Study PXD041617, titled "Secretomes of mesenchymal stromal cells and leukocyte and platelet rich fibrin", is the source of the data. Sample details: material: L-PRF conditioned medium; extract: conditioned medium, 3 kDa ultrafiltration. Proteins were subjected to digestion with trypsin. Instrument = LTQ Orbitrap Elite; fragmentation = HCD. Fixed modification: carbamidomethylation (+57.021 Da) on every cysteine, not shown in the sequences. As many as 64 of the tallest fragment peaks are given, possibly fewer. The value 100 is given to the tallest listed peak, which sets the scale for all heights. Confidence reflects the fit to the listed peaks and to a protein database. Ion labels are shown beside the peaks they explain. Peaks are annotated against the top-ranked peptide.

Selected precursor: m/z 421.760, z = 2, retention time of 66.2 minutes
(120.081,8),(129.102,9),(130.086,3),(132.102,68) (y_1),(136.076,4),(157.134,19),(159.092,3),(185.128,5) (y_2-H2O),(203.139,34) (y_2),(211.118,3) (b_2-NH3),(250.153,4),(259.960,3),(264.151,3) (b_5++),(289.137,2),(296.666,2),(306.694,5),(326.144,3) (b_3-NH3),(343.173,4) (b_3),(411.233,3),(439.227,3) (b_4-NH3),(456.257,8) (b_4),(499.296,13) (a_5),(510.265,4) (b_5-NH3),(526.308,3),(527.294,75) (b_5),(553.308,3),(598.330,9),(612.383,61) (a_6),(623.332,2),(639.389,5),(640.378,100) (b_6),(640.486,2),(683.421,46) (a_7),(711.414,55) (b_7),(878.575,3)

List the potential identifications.
ARDLALAI (confident, 99%)

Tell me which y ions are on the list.
y1 and y2.

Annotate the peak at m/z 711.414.
The ion b_7 gives the peak at m/z 711.414; it corresponds to the first 7 residues (ARDLALA), charge 1+.

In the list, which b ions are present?
b3, b4, b5, b6 and b7.